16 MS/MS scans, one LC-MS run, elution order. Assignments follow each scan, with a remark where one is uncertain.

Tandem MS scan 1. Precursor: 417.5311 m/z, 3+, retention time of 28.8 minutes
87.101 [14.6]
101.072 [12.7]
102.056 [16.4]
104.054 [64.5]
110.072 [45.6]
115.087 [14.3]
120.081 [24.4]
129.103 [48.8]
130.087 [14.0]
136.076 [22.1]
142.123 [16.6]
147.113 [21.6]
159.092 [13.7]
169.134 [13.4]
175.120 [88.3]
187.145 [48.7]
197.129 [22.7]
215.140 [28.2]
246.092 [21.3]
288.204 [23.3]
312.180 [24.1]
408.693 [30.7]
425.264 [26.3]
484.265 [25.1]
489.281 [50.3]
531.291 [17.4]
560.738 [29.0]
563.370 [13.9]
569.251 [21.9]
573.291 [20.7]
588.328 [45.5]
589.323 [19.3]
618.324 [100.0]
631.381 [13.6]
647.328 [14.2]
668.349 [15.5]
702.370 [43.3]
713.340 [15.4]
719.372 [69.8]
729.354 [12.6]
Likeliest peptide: unknown

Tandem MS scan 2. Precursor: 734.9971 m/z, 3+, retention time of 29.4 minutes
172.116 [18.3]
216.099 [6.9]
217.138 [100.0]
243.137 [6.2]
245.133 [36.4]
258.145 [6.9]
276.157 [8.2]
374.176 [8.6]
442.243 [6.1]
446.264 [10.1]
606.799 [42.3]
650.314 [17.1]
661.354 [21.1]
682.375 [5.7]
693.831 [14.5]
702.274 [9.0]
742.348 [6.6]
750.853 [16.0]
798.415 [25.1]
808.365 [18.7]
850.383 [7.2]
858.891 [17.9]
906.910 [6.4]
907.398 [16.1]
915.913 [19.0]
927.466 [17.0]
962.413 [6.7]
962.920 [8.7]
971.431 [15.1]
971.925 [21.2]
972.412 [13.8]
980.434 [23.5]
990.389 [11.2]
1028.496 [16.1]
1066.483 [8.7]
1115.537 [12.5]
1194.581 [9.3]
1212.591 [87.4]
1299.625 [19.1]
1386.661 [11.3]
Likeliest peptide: no reliable match

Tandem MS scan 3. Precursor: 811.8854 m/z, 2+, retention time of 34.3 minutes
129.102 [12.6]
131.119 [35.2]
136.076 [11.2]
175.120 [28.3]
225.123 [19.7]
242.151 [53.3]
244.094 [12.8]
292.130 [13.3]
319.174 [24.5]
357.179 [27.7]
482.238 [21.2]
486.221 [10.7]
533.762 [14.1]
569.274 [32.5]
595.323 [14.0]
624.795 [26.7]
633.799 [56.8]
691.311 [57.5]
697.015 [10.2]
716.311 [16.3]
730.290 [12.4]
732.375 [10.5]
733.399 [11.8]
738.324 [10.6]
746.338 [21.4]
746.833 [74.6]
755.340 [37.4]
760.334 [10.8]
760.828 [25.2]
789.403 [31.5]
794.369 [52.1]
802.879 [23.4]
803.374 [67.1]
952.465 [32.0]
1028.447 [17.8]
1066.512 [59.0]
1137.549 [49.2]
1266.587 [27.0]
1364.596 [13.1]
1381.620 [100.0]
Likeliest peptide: LQDEANYH[Carbamidomethyl]LYGSR - moderate
Peak annotations: 136.08 imm Y; 175.12 y1; 225.12 b2-17; 242.15 b2; 244.09 int(QD); 319.17 y3; 357.18 b3; 482.24 y4; 486.22 b4; 533.76 y8(2+); 569.27 y9(2+); 595.32 y5; 624.80 y10-18(2+); 633.80 y10(2+); 691.31 y11(2+); 716.31 b12-17(2+); 746.34 y12-18(2+); 746.83 y12-17(2+); 755.34 y12(2+); 789.40 y6; 802.88 parent-18(2+); 803.37 parent-17(2+); 952.47 y7; 1028.45 b8; 1066.51 y8; 1137.55 y9; 1266.59 y10; 1364.60 y11-17; 1381.62 y11

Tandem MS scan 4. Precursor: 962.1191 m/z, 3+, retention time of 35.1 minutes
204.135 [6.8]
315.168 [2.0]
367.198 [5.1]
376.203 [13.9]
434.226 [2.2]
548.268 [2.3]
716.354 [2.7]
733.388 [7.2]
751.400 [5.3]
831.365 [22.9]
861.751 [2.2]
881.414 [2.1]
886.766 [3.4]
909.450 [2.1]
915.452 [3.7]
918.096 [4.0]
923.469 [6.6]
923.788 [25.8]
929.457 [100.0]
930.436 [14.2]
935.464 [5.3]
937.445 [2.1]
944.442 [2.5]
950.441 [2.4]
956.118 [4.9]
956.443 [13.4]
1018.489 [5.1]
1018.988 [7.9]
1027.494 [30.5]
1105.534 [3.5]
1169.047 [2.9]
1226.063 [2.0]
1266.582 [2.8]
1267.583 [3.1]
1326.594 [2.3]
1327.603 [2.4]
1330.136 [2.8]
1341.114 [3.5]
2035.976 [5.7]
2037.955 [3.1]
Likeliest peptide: RRVS[Phospho]HDPFAQQRPYENFQNTEGK - moderate
Peak annotations: 204.14 y2; 315.17 y3-18; 367.20 b6-98(2+); 434.23 y4; 548.27 y5; 733.39 b6-98; 831.37 b6; 929.46 parent-98(3+); 937.45 y8; 956.12 parent-18(3+); 956.44 parent-17(3+); 1018.49 y17-18(2+); 1018.99 y17-17(2+); 1027.49 y17(2+); 1169.05 b18(2+); 1226.06 b19(2+); 1267.58 b20-18(2+); 1326.59 y11; 1327.60 y11 M+1; 1341.11 b21(2+); 2035.98 y17-18

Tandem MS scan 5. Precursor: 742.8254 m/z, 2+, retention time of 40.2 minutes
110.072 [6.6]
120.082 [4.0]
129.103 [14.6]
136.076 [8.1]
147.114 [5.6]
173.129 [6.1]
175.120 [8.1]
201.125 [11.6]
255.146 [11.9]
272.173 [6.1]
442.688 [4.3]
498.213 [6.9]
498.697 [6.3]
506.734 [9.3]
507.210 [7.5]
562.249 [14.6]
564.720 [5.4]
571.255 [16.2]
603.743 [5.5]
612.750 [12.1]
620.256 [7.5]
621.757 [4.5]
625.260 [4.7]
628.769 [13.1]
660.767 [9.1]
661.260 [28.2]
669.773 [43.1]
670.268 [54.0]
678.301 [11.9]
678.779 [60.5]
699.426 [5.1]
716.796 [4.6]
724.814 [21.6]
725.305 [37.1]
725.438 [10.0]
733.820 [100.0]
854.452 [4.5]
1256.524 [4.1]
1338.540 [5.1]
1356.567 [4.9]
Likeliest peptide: not identified

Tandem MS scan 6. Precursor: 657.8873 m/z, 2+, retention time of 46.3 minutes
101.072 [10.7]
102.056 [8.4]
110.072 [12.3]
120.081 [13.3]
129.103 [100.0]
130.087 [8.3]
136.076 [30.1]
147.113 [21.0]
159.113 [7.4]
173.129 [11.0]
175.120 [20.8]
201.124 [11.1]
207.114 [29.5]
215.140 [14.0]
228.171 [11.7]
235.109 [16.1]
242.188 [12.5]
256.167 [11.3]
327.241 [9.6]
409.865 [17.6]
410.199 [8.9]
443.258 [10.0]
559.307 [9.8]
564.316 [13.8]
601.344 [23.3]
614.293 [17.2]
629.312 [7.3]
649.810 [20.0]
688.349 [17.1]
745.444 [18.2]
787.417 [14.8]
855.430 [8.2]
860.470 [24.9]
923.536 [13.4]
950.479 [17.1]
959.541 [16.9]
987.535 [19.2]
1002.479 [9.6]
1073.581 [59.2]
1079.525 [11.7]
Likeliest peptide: IKNVDC[Propionamide]VLLAR - moderate
Peak annotations: 175.12 y1; 242.19 b2; 601.34 y10(2+); 745.44 y6; 860.47 y7; 959.54 y8; 1073.58 y9

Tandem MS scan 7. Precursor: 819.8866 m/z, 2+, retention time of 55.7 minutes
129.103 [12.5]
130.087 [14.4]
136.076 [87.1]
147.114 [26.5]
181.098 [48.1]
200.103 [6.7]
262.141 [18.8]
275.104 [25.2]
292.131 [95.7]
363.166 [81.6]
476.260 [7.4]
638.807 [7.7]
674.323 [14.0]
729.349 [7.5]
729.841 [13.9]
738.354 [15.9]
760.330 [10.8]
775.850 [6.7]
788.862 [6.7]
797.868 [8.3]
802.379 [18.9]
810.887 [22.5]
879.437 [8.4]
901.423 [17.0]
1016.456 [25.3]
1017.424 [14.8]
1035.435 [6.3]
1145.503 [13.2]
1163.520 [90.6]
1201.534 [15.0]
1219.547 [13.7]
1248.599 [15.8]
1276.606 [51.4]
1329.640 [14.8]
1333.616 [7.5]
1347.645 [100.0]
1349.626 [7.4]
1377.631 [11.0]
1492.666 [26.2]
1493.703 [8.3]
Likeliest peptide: YQAIFDNTTSLTDK with a sodium ion in place of a proton (+21.982 Da) (unlocalised) - strong
Peak annotations: 129.10 y1-18; 130.09 y1-17; 136.08 imm Y; 147.11 y1; 200.10 int(QA); 262.14 y2; 275.10 b2-17; 292.13 b2; 363.17 b3; 476.26 b4; 638.81 y11(2+); 674.32 y12(2+); 729.35 y13-18(2+); 729.84 y13-17(2+); 738.35 y13(2+); 760.33 b6; 810.89 parent-18(2+); 879.44 y8; 1016.46 y9; 1145.50 b10-18; 1163.52 b10; 1248.60 a11; 1276.61 b11; 1329.64 y12-18; 1347.65 y12; 1377.63 b12; 1492.67 b13

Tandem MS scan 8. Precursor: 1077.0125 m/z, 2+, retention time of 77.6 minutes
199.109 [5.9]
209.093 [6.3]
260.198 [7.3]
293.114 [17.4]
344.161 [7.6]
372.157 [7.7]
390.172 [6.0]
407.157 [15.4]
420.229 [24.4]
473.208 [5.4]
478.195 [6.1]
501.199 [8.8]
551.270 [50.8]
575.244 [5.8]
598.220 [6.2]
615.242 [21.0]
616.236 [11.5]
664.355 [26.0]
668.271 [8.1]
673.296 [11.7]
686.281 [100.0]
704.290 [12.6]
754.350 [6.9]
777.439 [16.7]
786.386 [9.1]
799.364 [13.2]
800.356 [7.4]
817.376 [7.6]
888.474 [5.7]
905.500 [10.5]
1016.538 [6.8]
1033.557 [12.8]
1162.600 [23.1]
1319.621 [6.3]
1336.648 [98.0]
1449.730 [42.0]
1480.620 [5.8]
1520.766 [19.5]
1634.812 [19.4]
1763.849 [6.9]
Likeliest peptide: EPYENAIC[Propionamide]EQQLIMC[Carbamidomethyl]IK - strong
Peak annotations: 199.11 a2; 209.09 b2-18; 260.20 y2; 293.11 int(YE); 372.16 b3-18; 407.16 int(YEN); 420.23 y3; 478.20 int(YENA); 501.20 b4-18; 551.27 y4; 575.24 int(PYENA); 615.24 b5-18; 664.36 y5; 686.28 b6-18; 704.29 b6; 777.44 y6; 799.36 b7-18; 800.36 b7-17; 817.38 b7; 888.47 y7-17; 905.50 y7; 1016.54 y8-17; 1033.56 y8; 1162.60 y9; 1319.62 y10-17; 1336.65 y10; 1449.73 y11; 1520.77 y12; 1634.81 y13; 1763.85 y14

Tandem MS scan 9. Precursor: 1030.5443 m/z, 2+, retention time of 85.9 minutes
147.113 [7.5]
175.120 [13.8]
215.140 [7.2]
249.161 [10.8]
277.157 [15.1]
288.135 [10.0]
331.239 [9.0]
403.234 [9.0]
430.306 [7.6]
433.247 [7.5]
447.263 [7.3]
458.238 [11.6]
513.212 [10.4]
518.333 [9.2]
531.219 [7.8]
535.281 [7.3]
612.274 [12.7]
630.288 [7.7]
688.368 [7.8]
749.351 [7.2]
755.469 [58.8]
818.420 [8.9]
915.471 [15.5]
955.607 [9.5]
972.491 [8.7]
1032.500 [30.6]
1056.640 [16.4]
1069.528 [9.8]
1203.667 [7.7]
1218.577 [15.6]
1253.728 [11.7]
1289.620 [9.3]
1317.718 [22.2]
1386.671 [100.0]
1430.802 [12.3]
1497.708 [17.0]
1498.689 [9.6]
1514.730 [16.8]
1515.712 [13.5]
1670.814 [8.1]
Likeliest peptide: unassigned

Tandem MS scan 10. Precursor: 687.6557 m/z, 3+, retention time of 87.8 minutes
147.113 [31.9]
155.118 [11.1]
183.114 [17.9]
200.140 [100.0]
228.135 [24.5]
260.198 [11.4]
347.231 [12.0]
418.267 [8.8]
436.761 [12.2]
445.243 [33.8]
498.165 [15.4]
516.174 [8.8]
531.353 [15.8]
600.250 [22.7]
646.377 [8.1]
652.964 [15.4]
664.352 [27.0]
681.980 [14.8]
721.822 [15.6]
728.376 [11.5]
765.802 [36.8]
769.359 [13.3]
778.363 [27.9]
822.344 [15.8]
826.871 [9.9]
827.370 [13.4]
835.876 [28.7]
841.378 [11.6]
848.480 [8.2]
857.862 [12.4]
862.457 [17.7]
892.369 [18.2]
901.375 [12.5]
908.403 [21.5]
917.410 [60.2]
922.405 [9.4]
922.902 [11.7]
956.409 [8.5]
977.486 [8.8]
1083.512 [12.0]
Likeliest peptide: NLYDIGEQLDSEDLASLK and a potassium ion in place of a proton (+37.956 Da), position not fixed by the fragments - strong
Peak annotations: 147.11 y1; 200.14 a2; 228.14 b2; 260.20 y2; 347.23 y3; 418.27 y4; 531.35 y5; 646.38 y6; 681.98 parent-17(3+); 721.82 y13(2+); 769.36 y14-18(2+); 778.36 y14(2+); 826.87 y15-18(2+); 827.37 y15-17(2+); 835.88 y15(2+); 862.46 y8; 908.40 y16-18(2+); 917.41 y16(2+); 977.49 y9

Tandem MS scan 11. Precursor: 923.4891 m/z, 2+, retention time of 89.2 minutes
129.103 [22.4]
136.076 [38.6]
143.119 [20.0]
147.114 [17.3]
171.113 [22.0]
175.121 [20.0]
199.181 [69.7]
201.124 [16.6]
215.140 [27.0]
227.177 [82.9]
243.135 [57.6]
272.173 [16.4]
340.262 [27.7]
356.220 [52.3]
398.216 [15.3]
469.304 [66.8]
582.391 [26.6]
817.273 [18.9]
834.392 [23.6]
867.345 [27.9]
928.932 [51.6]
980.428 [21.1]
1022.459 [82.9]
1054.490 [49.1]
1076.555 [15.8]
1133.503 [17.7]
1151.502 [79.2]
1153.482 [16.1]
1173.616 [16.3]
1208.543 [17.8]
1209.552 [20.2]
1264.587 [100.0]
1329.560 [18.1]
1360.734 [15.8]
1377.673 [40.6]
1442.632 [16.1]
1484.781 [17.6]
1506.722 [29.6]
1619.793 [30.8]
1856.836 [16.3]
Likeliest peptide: IILEIIEGMC[Carbamidomethyl]YLH[Carbamidomethyl]GK - moderate
Peak annotations: 129.10 y1-18; 136.08 imm Y; 147.11 y1; 199.18 a2; 215.14 int(LE-28); 227.18 b2; 243.14 int(LE); 340.26 b3; 356.22 int(ILE); 398.22 y3; 469.30 b4; 582.39 b5; 834.39 y6; 1022.46 y8; 1151.50 y9; 1264.59 y10; 1377.67 y11; 1506.72 y12; 1619.79 y13

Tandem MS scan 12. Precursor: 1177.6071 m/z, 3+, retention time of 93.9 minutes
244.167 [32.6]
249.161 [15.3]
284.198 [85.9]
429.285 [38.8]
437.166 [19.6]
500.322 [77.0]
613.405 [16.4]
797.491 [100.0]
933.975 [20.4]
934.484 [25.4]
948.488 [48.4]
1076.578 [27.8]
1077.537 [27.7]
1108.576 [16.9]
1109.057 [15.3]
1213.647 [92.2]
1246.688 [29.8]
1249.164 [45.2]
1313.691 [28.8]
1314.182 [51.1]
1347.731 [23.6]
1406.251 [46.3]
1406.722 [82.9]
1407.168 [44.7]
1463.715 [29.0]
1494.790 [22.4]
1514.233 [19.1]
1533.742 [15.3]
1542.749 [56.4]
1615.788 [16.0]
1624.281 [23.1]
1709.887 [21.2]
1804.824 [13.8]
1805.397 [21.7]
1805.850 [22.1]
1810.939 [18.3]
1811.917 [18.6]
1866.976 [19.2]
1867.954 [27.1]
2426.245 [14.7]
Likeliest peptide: GIIYGTDGQEAPIYELTSQFTGLKC[Trioxidation]PSLAGKPK - strong
Peak annotations: 244.17 y2; 284.20 b3; 429.29 y4; 437.17 int(YGTD); 500.32 y5; 613.41 y6; 797.49 y8; 948.49 y9; 1076.58 y10; 1108.58 y20(2+); 1213.65 y22(2+); 1246.69 y12; 1249.16 y23(2+); 1313.69 y24(2+); 1314.18 y24(2+) M+1; 1347.73 y13; 1407.17 b26-18(2+); 1463.72 y27(2+); 1494.79 y14; 1514.23 y28(2+); 1533.74 y29-18(2+); 1542.75 y29(2+); 1615.79 y30-17(2+); 1624.28 y30(2+); 1709.89 y16; 1810.94 y17; 2426.25 y22

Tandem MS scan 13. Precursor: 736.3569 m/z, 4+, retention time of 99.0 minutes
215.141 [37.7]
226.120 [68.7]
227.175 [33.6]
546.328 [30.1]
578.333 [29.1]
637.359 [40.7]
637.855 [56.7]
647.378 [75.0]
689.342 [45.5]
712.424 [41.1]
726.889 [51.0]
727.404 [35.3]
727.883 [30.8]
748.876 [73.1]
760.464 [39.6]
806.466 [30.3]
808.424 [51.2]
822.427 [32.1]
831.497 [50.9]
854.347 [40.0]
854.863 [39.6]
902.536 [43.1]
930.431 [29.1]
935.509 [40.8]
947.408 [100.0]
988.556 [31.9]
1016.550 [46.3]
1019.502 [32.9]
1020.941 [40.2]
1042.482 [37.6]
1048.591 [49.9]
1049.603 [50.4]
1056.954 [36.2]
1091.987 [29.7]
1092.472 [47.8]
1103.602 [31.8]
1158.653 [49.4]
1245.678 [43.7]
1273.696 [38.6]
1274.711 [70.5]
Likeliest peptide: TLEEGHDFIQEFPGSPAFAALTSIAQK, carrying a calcium ion in place of two protons (+37.947 Da) at an undetermined site - weak
Peak annotations: 215.14 b2; 546.33 y5; 647.38 y6; 760.46 y7; 831.50 y8; 854.35 b15-18(2+); 902.54 y9; 947.41 b17(2+); 1020.94 b18(2+); 1042.48 b9; 1049.60 y10; 1091.99 b20(2+)

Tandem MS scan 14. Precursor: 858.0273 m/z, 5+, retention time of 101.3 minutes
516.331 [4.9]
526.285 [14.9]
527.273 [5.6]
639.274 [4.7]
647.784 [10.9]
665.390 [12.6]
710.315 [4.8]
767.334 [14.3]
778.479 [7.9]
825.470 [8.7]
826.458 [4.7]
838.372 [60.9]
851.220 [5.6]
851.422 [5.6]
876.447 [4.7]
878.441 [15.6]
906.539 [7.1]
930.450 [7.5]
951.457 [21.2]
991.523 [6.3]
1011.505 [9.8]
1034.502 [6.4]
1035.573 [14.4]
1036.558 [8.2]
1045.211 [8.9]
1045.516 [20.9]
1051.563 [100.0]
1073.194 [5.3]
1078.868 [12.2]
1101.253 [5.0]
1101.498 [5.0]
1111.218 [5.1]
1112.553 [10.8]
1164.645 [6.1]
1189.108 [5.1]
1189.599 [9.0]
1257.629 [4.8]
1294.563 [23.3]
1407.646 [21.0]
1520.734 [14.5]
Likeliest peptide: N[Deamidated]GTHLDAGALTTTFEELHFEIKPHDDC[Carbamidomethyl]TVEQIYEILK - moderate
Peak annotations: 639.27 b6; 665.39 y5; 710.32 b7; 767.33 b8; 778.48 y6; 838.37 b9; 876.45 y21(3+); 906.54 y7; 930.45 y15(2+); 951.46 b10; 1011.51 y24(3+); 1034.50 b11-18; 1035.57 y8; 1078.87 y26(3+); 1112.55 y27(3+); 1189.11 y19(2+); 1257.63 y20(2+)

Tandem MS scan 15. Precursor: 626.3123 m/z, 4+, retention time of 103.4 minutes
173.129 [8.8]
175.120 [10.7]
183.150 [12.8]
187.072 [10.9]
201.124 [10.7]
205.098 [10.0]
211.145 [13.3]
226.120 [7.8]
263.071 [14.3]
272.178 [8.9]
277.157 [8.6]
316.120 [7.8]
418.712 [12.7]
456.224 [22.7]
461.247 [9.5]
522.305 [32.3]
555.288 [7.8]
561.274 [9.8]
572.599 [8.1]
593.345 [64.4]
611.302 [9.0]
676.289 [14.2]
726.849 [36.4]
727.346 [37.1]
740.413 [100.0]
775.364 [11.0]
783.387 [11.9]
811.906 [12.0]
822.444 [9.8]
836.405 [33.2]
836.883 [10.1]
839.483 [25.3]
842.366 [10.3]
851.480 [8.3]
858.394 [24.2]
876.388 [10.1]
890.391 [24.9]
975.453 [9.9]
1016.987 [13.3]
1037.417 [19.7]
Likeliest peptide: IWGLGFLPQVSTDLTPQTFSEK plus a calcium ion in place of two protons (+37.947 Da), site not determined - weak
Peak annotations: 272.18 a2; 418.71 y7(2+); 611.30 y5; 836.41 y7; 858.39 y15(2+); 1016.99 y18(2+)

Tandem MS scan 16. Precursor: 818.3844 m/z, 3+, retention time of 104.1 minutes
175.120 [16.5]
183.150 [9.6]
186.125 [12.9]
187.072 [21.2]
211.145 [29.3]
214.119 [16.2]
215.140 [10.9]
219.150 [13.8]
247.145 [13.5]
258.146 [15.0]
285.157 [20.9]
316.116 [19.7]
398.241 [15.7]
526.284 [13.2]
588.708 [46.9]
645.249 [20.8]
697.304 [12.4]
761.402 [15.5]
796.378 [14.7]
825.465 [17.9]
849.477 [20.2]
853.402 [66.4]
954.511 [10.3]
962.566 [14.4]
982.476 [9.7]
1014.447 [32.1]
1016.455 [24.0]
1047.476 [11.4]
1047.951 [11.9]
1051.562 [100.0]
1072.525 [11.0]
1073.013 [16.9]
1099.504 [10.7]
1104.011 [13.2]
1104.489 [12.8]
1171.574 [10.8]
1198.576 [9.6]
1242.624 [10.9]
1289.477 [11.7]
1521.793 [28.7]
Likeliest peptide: VFIMDNC[Carbamidomethyl]EELIPEYLNFIR + a potassium ion in place of a proton (+37.956 Da) (site open) - weak
Peak annotations: 175.12 y1; 219.15 a2; 247.15 b2; 526.28 y8(2+); 825.47 y6; 954.51 y7; 1051.56 y8; 1104.01 y17(2+)

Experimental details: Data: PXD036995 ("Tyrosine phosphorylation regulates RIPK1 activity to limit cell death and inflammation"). organism=Homo sapiens. The study asks how tyrosine phosphorylation of RIPK1 regulates TNF-induced cell death and inflammation. For the proteomics part, Flag-tagged human RIPK1 was overexpressed in HEK293T cells and immunoprecipitated to identify associated proteins, including candidate kinases, by LC-MS/MS of excised gel bands. Sample details: strain: HEK293T; material: cells; genotype: overexpression of Flag-tagged human RIPK1; treatment: anti-Flag pull-down of Flag-RIPK1; extract: anti-Flag immunoprecipitate, in-gel tryptic digest. Protease for the digest: trypsin. Acquired on Orbitrap Fusion with HCD.